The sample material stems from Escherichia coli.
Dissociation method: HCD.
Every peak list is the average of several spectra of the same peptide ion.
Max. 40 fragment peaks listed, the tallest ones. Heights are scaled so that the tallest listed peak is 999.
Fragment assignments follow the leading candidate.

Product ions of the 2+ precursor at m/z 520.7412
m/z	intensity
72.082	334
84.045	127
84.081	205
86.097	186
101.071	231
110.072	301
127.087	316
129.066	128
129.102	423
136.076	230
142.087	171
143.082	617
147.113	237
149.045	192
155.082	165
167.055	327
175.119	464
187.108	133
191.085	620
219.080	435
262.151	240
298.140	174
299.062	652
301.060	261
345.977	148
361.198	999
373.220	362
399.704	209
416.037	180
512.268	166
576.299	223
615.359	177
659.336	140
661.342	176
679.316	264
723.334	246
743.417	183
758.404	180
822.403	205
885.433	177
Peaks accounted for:
72.08  Imm-V
84.05  Imm-E-H2O
84.08  Imm-K-NH3
101.07  Imm-Q
129.10  y1-H2O
147.11  y1
191.09  a2
219.08  b2
576.30  y5
659.34  y6-CH4SO
723.33  y6
758.40  y7-CH4SO
822.40  y7
Sequence: SMVM(ox)TEAQK (0.99)
PTMs: oxidation on M4; Chemical formula: C41H73N11O16S2; Theoretical neutral mass: 1039.4678 Da; Explained intensity: 32%; Cleavages seen: 4 of 8; Species: Escherichia coli